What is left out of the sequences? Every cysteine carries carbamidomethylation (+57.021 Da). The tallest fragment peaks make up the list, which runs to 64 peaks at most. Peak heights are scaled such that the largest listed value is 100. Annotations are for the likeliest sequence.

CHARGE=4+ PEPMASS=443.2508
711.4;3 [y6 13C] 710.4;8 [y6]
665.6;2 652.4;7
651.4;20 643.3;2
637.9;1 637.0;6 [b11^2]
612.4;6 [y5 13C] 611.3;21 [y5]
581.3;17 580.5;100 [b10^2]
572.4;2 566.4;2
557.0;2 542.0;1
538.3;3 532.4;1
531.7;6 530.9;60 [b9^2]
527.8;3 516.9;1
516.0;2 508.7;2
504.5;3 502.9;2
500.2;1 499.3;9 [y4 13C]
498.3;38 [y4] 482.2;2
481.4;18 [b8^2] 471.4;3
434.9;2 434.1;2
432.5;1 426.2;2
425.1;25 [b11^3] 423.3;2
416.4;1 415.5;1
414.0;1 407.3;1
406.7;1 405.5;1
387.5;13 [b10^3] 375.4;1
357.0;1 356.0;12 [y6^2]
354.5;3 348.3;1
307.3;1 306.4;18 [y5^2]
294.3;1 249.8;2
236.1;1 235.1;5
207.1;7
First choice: KFVEKDDVVVIGFFK
Certainty: 99%
Not ruled out: none
Formula: C86H132N18O22
Theoretical neutral mass: 1768.9764 Da
Share of listed intensity explained: 73%
Bonds covered: 4 of 14
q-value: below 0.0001
Neutral mass: 1768.974 Da

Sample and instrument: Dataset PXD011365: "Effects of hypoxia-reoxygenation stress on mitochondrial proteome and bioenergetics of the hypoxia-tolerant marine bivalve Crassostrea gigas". The sample under study is from Magallana gigas. Proteins were digested with trypsin. Low-resolution MS/MS; allow 0.5 m/z on fragment masses.